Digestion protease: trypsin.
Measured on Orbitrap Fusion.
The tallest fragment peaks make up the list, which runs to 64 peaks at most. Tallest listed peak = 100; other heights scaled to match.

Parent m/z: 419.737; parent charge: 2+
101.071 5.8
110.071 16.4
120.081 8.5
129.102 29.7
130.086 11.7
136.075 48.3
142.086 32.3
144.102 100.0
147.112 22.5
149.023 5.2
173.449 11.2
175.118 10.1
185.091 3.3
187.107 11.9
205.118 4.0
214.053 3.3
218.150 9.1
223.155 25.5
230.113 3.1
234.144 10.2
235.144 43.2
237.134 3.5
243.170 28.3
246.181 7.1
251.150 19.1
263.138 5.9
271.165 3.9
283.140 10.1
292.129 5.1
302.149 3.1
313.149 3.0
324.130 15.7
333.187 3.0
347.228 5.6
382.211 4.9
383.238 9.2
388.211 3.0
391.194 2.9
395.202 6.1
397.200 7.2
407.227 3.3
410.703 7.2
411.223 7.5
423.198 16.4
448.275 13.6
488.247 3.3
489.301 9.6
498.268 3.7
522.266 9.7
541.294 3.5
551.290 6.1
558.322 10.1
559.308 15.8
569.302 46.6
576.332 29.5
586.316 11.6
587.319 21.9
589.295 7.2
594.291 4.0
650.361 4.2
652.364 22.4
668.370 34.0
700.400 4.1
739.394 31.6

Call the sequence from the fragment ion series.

The 2+ precursor ion, m/z 419.737, has neutral mass 837.459 Da.

y series, read from the C-terminus, beginning at water plus a proton (19.018):
y1 147.112: +128.094 = K
y2 246.181: +99.069 = V
y3 347.228: +101.047 = T
y4 448.275: +101.047 = T
y5 576.332: +128.057 = Q
y6 739.394: +163.062 = Y
From the final y ion to the full peptide (MH+): 99.07 = V

With a proton (1.007) as the starting point, the b ladder from the N-terminus reads:
b2 263.138: +262.131 = possibly V + Y (order not shown)
b3 391.194: +128.056 = Q

The spectrum matches VYQTTVK, whose calculated mass is 837.460 Da.

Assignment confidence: confident, 99%
Interpreted peaks:
* 147.112 = y1
* 246.181 = y2
* 347.228 = y3
* 448.275 = y4
* 576.332 = y5
* 739.394 = y6
* 263.138 = b2
* 391.194 = b3
* 129.102 = y1-H2O
* 130.086 = y1-NH3
* 558.322 = y5-H2O
* 559.308 = y5-NH3
* 235.144 = a2
* 411.223 = p-NH3++
* 101.071 = Q immonium
* 136.075 = Y immonium